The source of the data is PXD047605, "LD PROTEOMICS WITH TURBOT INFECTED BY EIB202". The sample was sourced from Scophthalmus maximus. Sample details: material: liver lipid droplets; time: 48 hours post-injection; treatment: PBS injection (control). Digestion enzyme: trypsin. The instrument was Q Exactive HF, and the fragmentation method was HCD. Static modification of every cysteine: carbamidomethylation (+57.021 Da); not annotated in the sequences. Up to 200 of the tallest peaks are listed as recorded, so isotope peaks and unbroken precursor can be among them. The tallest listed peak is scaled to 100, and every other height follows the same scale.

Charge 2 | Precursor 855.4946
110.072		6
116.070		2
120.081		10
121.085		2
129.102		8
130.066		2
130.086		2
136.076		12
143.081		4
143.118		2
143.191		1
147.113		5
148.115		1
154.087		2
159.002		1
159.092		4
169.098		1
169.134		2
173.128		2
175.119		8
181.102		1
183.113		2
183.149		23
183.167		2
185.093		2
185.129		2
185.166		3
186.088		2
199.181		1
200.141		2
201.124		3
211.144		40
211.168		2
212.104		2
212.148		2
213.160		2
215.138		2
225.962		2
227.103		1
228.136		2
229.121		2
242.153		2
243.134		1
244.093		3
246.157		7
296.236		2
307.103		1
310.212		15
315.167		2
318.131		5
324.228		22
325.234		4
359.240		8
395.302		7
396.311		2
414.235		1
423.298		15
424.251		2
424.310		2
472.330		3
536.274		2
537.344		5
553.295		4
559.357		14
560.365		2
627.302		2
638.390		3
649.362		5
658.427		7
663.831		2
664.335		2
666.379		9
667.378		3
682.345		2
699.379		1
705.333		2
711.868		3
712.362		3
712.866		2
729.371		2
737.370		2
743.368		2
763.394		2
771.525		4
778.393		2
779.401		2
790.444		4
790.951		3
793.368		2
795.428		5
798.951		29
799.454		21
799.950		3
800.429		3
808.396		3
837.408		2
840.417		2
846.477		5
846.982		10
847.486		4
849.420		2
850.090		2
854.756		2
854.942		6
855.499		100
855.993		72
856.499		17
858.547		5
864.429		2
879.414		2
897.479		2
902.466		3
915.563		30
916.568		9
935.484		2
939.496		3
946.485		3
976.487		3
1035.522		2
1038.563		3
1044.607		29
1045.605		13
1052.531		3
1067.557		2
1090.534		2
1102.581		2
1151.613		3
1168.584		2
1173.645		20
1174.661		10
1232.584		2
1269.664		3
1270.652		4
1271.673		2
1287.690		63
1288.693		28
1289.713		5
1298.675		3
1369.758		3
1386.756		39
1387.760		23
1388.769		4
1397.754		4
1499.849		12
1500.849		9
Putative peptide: LPIVNEEGSLVSIIAR (very high, 99%)
Mods: none | Matched intensity: 78% | Bonds covered: 14 of 15 | Protein match: Inosine-5'-monophosphate dehydrogenase (IMPDH, A0A8D3DIS6) | Observed mass: 1708.975 Da | Residues whose order the peaks leave open: S9-L10
Ions assigned: 175.119 y1+ +R; 246.157 y2+ +A; 359.240 y3+ +I; 472.330 y4+ +I; 559.357 y5+ +S; 658.427 y6+ +V; 858.547 y8+ +SL; 915.563 y9+ +G; 1044.607 y10+ +E; 1173.645 y11+ +E; 1287.690 y12+ +N; 1386.756 y13+ +V; 1499.849 y14+ +I; 798.951 y15++ +P; 211.144 b2+ +LP; 324.228 b3+ +I; 423.298 b4+ +V; 537.344 b5+ +N; 666.379 b6+ +E; 795.428 b7+ +E; 1269.664 y12-H2O+; 1270.652 y12-NH3+; 790.444 y15-NH3++; 649.362 b6-NH3+; 778.393 b7-NH3+; 1035.522 b10-NH3+; 183.149 a2+; 296.236 a3+; 395.302 a4+; 638.390 a6+; 846.477 p-H2O++; 846.982 p-NH3++; 855.499 p++; 173.128 SL-CO internal; 183.113 SL-H2O internal; 185.129 IA internal; 185.166 IV-CO internal; 201.124 SL internal; 213.160 IV internal; 244.093 NE internal; 310.212 PIV internal; 553.295 PIVNE internal; 682.345 PIVNEE internal; 212.148 b2+ isotope; 325.234 b3+ isotope; 560.365 y5+ isotope; 667.378 b6+ isotope; 779.401 b7-NH3+ isotope; 790.951 y15-NH3++ isotope; 799.454 y15++ isotope; 799.950 y15++ 2nd isotope; 847.486 p-NH3++ isotope; 855.993 p++ isotope; 856.499 p++ 2nd isotope; 916.568 y9+ isotope; 1045.605 y10+ isotope; 1288.693 y12+ isotope; 1387.760 y13+ isotope; 1388.769 y13+ 2nd isotope; 1500.849 y14+ isotope